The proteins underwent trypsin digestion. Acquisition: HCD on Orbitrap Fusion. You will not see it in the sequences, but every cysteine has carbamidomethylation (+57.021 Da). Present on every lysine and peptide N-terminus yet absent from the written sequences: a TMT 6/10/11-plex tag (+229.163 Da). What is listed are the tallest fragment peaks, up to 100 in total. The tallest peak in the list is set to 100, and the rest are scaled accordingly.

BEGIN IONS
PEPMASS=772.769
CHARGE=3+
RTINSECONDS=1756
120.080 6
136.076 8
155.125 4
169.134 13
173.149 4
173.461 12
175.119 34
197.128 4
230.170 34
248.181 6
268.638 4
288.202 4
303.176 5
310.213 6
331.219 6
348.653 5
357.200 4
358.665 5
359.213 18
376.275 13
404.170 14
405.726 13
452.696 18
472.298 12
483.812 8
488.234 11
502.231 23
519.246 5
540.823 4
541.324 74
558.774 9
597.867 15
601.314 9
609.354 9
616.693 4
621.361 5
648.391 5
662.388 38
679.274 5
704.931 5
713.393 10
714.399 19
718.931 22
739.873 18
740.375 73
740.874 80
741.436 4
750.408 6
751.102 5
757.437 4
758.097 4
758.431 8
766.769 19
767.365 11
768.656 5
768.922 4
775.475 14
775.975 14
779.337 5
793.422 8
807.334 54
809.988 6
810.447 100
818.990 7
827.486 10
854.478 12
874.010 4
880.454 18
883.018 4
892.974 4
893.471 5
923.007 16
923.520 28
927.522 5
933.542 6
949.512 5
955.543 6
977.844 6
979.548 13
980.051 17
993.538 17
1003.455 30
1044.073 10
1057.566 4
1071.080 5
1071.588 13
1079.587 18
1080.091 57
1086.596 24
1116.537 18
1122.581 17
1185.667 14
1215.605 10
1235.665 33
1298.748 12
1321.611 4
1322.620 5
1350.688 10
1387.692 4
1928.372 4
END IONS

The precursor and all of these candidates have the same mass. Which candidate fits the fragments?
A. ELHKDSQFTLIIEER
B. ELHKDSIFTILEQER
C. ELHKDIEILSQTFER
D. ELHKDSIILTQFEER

C - ELHKDIEILSQTFER.

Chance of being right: 99%
Assignments:
m/z 120.080: F immonium
m/z 175.119: y1
m/z 230.170: cleaved tag
m/z 331.219: a1
m/z 359.213: b1
m/z 472.298: b2
m/z 483.812: b4^2+
m/z 541.324: b5^2+
m/z 597.867: b6^2+
m/z 609.354: b3
m/z 662.388: b7^2+
m/z 718.931: b8^2+
m/z 766.769: precursor-18^3+
m/z 767.365: y6
m/z 775.475: b9^2+
m/z 775.975: b9^2+ isotope
m/z 809.988: b10-18^2+
m/z 818.990: b10^2+
m/z 854.478: y12^2+
m/z 874.010: b11-18^2+
m/z 880.454: y7
m/z 883.018: b11^2+
m/z 923.007: y13^2+
m/z 933.542: b12^2+
m/z 979.548: y14^2+
m/z 980.051: y14^2+ isotope
m/z 993.538: y8
m/z 1071.588: b14^2+
m/z 1122.581: y9
m/z 1235.665: y10
m/z 1350.688: y11